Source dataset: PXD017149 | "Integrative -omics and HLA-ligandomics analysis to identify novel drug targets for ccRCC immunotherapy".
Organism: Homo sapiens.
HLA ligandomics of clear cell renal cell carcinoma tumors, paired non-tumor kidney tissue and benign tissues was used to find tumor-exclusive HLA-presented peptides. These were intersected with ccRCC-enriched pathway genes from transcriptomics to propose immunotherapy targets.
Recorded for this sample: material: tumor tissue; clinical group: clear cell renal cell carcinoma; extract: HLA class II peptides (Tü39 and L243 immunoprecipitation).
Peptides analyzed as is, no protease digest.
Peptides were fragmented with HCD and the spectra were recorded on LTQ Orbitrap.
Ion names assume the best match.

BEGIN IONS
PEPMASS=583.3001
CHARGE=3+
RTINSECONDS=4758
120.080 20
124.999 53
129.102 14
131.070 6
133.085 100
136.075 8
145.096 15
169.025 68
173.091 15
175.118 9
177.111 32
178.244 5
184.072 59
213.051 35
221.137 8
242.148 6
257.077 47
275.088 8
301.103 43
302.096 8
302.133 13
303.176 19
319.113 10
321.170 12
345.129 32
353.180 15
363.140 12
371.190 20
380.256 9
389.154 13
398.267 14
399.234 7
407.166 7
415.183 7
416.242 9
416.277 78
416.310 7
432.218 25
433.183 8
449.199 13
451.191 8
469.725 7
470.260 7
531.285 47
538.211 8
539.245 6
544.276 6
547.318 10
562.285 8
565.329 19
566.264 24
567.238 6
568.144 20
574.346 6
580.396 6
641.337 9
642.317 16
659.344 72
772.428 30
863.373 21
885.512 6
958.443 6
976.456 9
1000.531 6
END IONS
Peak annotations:
120.080,Imm-F
145.096,a2
173.091,b2
175.118,y1
302.096,internal GED
302.133,b3
303.176,y2
321.170,y5-H2O^2+
415.183,internal LGED
432.218,y3
449.199,b4
470.260,internal DLLQ
531.285,y4
544.276,b5-H2O
562.285,b5
641.337,y5-H2O
642.317,y5-NH3
659.344,y5
772.428,y6
863.373,b8
885.512,y7
958.443,b9-H2O
976.456,b9
1000.531,y8
Sequence: TAEFLGEDLLQVEQR
How sure: 99%
Modified residues: none | Elemental formula: C76H122N20O27 | Calculated monoisotopic mass: 1746.8788 Da | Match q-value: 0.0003 | Protein: SH3 domain-binding protein 1 (SH3BP1, Q9Y3L3) | Observed mass: 1746.878 Da